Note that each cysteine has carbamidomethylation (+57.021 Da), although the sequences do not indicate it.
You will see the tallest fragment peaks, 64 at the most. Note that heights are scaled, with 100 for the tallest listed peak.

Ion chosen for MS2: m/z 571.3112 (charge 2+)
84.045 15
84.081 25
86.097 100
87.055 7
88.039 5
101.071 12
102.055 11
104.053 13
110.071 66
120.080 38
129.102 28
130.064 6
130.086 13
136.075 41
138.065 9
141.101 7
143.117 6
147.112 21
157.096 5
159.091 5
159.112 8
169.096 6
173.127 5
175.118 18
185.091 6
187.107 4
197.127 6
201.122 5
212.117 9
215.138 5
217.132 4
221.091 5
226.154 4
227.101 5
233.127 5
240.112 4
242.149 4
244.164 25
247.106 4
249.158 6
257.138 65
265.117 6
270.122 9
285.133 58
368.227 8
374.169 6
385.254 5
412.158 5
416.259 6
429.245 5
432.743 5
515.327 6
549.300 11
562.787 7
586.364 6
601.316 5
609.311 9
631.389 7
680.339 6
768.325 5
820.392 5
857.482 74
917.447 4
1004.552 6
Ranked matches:
1) HFPEFVPLR	0.99
Formula: C56H80N14O12 | Explained intensity: 55% | Bonds covered: 5 of 8 | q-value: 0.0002 | Protein match: H(+)-transporting two-sector ATPase (ATP6V1A, A0A671TRX5) | Protein positions: 470-478 | Observed mass: 1140.608 Da
Fragment annotation:
84.045 15 immonium E-H2O
84.081 25 n/a
86.097 100 immonium L/I
87.055 7 n/a
88.039 5 n/a
101.071 12 n/a
102.055 11 immonium E
104.053 13 n/a
110.071 66 immonium H
120.080 38 immonium F
129.102 28 n/a
130.064 6 n/a
130.086 13 n/a
136.075 41 n/a
138.065 9 n/a
141.101 7 n/a
143.117 6 n/a
147.112 21 n/a
157.096 5 n/a
159.091 5 n/a
159.112 8 n/a
169.096 6 n/a
173.127 5 n/a
175.118 18 y1
185.091 6 n/a
187.107 4 n/a
197.127 6 internal VP
201.122 5 n/a
212.117 9 n/a
215.138 5 n/a
217.132 4 n/a
221.091 5 n/a
226.154 4 n/a
227.101 5 internal PE
233.127 5 n/a
240.112 4 n/a
242.149 4 n/a
244.164 25 n/a
247.106 4 n/a
249.158 6 n/a
257.138 65 a2
265.117 6 n/a
270.122 9 n/a
285.133 58 b2
368.227 8 y3-NH3
374.169 6 internal FPE
385.254 5 y3
412.158 5 n/a
416.259 6 n/a
429.245 5 y7(2+)
432.743 5 n/a
515.327 6 n/a
549.300 11 n/a
562.787 7 n/a
586.364 6 n/a
601.316 5 n/a
609.311 9 n/a
631.389 7 y5
680.339 6 n/a
768.325 5 n/a
820.392 5 n/a
857.482 74 y7
917.447 4 n/a
1004.552 6 y8

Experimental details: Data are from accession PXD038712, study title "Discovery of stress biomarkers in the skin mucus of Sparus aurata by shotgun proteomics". The origin of the sample is Sparus aurata. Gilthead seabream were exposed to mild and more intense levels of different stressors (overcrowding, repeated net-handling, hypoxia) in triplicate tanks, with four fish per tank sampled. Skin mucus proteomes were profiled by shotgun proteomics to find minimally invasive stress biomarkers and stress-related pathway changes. Sample conditions: material: skin mucus; treatment: hypoxia. Proteolytic enzyme: trypsin. Instrument of acquisition: Q Exactive.